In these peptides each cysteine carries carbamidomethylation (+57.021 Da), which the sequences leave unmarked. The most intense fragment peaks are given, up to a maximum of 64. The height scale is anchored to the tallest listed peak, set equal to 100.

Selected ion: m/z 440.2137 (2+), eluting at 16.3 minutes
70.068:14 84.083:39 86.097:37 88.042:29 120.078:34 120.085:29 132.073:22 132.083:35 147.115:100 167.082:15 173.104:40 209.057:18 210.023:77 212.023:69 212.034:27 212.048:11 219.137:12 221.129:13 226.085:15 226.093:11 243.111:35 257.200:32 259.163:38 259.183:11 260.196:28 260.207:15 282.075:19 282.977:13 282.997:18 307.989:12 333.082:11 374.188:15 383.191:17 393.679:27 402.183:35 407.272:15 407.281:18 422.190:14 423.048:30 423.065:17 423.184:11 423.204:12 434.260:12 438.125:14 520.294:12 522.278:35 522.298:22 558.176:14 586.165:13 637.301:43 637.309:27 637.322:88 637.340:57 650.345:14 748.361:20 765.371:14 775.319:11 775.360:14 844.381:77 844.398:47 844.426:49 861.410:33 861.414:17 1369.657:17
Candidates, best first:
* NQDDFLK - 0.99
Chemical formula: C38H58N10O14; Cleavages seen: 6 of 6; Residues whose order the peaks leave open: none
Explained peaks: y(1) (147.115) | y(2) (260.196) | y(3) (407.272) | y(4) (522.298) | y(5) (637.322) | y(6) (765.371) | y(6)^2+ (383.191) | b(2) (243.111) | y(6)-NH3 (748.361) | y(6)-H2O^2+ (374.188) | b(2)-NH3 (226.085) | imm(L/I) (86.097) | imm(F) (120.078)

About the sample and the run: In terms of species, the sample is from Streptomyces globisporus. Streptomyces isolates from the rhizosphere of wild medicinal plants are screened for novel bioactive compounds, with shotgun proteomics used to support discovery and characterization. Isolates were grown in ISP-4 broth for three days and their intracellular proteins were profiled. Recorded for this sample: material: mycelium; setting: rhizosphere isolate of wild medicinal plants; medium: ISP-4 broth; time: 3 days growth; extract: intracellular proteins, tryptic digest. Enzyme: trypsin. The mass spectrometer was TripleTOF 5600.